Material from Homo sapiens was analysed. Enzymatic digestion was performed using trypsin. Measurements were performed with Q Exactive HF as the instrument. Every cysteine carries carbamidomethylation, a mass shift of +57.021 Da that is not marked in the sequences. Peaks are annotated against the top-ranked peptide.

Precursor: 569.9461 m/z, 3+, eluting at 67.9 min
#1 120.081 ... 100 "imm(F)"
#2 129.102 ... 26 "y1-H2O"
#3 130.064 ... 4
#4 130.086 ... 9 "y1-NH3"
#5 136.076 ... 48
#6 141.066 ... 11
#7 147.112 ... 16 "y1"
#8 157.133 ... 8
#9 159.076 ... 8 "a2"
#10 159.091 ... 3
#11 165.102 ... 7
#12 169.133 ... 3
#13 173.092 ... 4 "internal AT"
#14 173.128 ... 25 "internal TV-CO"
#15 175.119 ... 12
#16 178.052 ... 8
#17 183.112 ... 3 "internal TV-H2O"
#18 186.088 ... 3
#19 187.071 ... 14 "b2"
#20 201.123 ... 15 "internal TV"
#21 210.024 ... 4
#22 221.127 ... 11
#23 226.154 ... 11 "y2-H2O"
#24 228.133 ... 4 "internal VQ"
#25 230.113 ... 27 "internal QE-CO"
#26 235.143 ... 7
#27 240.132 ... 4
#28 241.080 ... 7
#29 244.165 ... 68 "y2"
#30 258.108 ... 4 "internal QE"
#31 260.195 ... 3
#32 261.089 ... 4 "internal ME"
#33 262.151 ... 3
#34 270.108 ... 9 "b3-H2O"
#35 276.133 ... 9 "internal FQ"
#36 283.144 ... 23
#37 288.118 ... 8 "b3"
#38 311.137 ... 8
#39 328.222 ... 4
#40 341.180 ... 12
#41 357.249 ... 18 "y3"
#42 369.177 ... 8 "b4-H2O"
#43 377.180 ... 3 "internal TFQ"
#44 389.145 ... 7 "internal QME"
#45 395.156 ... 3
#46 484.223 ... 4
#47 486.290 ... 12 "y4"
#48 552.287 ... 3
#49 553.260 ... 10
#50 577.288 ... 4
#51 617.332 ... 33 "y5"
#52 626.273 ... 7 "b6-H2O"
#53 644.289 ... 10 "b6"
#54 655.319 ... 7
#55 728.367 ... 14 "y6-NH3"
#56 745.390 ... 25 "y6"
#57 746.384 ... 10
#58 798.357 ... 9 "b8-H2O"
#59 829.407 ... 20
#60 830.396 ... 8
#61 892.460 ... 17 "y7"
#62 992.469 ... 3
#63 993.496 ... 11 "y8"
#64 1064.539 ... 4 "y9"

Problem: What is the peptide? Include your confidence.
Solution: AN[+0.9840]TVQEATFQMELPK [98%]